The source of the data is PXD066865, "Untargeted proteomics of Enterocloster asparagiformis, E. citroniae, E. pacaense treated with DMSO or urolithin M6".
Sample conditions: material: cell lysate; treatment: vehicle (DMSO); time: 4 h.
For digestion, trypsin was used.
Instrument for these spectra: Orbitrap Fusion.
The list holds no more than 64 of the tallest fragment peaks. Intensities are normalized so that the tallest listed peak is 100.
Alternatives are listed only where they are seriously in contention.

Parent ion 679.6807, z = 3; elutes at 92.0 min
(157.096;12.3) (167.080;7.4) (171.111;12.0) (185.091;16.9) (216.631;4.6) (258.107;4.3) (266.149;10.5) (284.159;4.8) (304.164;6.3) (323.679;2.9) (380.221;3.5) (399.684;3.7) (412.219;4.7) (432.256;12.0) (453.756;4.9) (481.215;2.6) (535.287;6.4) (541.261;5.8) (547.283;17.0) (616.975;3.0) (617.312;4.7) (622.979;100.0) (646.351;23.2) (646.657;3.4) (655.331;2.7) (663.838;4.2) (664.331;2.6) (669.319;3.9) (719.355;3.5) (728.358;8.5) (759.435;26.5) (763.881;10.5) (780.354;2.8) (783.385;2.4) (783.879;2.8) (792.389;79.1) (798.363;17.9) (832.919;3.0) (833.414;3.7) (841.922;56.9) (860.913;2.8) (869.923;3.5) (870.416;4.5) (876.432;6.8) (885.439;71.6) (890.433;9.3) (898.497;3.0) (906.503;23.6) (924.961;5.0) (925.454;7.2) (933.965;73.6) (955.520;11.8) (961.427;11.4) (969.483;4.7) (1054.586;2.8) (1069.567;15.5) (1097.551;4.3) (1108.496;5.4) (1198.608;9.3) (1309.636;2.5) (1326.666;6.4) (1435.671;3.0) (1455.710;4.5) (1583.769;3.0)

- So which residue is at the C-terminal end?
  Lysine, i.e. K.

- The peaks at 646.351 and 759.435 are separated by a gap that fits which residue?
  Subtraction gives 113.084, which matches the residue mass of leucine or isoleucine (L/I) (113.084).

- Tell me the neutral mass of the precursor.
  2036.020 Da, calculated as (m/z − 1.00728) × 3.

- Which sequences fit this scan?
  VAPSVGAEQEYFLVDREK 0.99

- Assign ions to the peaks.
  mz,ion
167.080,PS-18 internal
171.111,b2
185.091,PS internal
216.631,y3(2+)
258.107,EQ internal
266.149,PSV-18 internal
284.159,PSV internal
323.679,y5(2+)
380.221,y6(2+)
412.219,PSVGA internal
432.256,y3
453.756,y7(2+)
535.287,y8(2+)
541.261,PSVGAE internal
547.283,y4
622.979,y16(3+)
646.351,y5
646.657,y17(3+)
655.331,y10-17(2+)
663.838,y10(2+)
719.355,y11-18(2+)
728.358,y11(2+)
759.435,y6
763.881,y12(2+)
783.385,y13-18(2+)
783.879,y13-17(2+)
792.389,y13(2+)
832.919,y14-18(2+)
833.414,y14-17(2+)
841.922,y14(2+)
876.432,y15-18(2+)
885.439,y15(2+)
906.503,y7
924.961,y16-18(2+)
925.454,y16-17(2+)
933.965,y16(2+)
969.483,y17(2+)
1069.567,y8
1198.608,y9
1309.636,y10-17
1326.666,y10
1455.710,y11
1583.769,y13
Probable co-eluting peptide: VGFVGGQEINPIK, charge 2, m/z 679.38; its peaks: b2 157.096, b3 304.164, y8 898.497, y9 955.520, y10 1054.586